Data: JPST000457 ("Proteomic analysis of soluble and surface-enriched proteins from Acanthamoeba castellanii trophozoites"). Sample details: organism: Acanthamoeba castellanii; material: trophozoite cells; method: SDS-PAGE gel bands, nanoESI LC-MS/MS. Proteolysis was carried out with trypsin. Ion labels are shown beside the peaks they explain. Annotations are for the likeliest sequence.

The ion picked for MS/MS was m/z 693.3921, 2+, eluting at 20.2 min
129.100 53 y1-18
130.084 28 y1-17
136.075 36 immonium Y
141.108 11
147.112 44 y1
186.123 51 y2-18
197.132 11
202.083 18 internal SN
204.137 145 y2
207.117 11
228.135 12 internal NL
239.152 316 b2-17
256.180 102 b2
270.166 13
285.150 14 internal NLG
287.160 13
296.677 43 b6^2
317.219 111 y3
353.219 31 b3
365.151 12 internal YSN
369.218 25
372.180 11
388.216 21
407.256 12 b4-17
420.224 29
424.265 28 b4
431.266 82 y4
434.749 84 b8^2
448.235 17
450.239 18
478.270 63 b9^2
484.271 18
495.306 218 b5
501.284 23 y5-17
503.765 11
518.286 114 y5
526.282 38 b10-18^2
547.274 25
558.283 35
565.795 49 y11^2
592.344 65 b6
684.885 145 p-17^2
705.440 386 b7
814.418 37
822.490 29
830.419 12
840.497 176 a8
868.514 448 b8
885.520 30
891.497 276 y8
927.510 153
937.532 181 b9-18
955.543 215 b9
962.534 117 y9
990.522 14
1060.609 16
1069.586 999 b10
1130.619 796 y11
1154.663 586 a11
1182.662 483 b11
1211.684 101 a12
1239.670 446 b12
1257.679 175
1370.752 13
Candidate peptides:
1) VRPAAPLYSNLGK (confidence 0.99)
Formula: C63H104N18O17
Theoretical neutral mass: 1384.7827 Da
Share of listed intensity explained: 91%
Cleavages seen: 11 of 12
Precursor neutral mass: 1384.770 Da
Specificity: one end was not made by the enzyme
Order not fixed by the main ion series: V1-R2